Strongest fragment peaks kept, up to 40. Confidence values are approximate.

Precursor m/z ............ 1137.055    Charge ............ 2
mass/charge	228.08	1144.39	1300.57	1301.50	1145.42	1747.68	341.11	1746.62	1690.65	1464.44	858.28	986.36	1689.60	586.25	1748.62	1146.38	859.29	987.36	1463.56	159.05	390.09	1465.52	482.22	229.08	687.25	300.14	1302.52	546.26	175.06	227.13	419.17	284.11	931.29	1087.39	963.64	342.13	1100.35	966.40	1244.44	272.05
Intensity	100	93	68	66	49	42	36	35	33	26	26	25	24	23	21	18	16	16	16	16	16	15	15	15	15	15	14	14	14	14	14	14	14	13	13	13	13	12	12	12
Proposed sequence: INLWGPEYGVGTQGNTTYFR, 0.99
Formula: C104H149N27O31 | Calculated mass: 2272.0913 Da | Explained intensity: 68% | Backbone bonds with an ion: 13 of 19 | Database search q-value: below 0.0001 | Protein match: Phage Tail Collar (Tery_1091, Q116W7) | Residues: 456-475 | Organism: Trichodesmium erythraeum | Observed mass: 2272.095 Da
Assignments: 175.06 y1, 586.25 y4, 687.25 y5, 858.28 y7, 986.36 y8, 1087.39 y9, 1144.39 y10, 1300.57 y12, 1463.56 y13, 1689.60 y15, 1746.62 y16, 228.08 b2, 341.11 b3, 159.05 Imm-W, 859.29 y7 isotope, 987.36 y8 isotope, 1145.42 y10 isotope, 1301.50 y12 isotope, 1747.68 y16 isotope

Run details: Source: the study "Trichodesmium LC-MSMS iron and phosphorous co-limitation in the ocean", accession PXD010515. The sample is from Trichodesmium erythraeum IMS101. The proteins were cleaved with trypsin. Measurements were performed with Orbitrap Fusion as the instrument. Fragment m/z values are accurate only to about 0.5.